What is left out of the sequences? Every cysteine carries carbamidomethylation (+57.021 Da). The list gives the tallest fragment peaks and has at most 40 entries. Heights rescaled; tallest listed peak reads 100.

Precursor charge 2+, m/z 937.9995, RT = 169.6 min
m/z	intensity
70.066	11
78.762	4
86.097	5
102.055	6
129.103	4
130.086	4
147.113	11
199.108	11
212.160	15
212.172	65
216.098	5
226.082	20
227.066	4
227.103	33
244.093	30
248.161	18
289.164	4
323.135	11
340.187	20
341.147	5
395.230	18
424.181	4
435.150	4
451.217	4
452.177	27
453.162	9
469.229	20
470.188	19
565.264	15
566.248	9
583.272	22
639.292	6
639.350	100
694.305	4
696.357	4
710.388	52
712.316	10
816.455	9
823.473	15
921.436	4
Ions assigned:
- y1, 147.113
- y2, 248.161
- y3, 395.230
- y5, 639.350
- y6, 710.388
- y7, 823.473
- y14(2+), 816.455
- b2, 244.093
- b3, 341.147
- b4, 470.188
- b5, 583.272
- b6, 712.316
- y1-18, 129.103
- y1-17, 130.086
- b2-18, 226.082
- b2-17, 227.066
- b3-18, 323.135
- b4-18, 452.177
- b4-17, 453.162
- b5-18, 565.264
- b5-17, 566.248
- b6-18, 694.305
- b8-18, 921.436
- a1, 102.055
- a2, 216.098
- int. PE-28, 199.108
- int. PE, 227.103
- int. PEL, 340.187
- int. PELE, 469.229
- int. PELENL, 696.357
- imm P, 70.066
- imm L/I, 86.097
Putative IDs:
* ENPELENLLLAPFFTK [0.99]
Modified residues: none
Formula: C88H135N19O26
Error: +1.0 ppm
Bonds covered: 11 of 15
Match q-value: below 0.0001
Source protein: 6-phosphogluconate dehydrogenase, decarboxylating (CNAG_07561, J9VI11)
Observed mass: 1873.984 Da
Residues whose order the peaks leave open: E1-N2, N7-L9, P12-F13

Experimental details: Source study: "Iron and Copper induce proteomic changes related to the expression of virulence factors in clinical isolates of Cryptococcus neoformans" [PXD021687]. The sample was sourced from Cryptococcus neoformans VNI. Recorded for this sample: strain: clinical isolate 2807 (VNI); material: cytoplasmic protein extract of yeast cells; medium: minimal medium. Protease for the digest: trypsin. Instrument of acquisition: Q Exactive HF.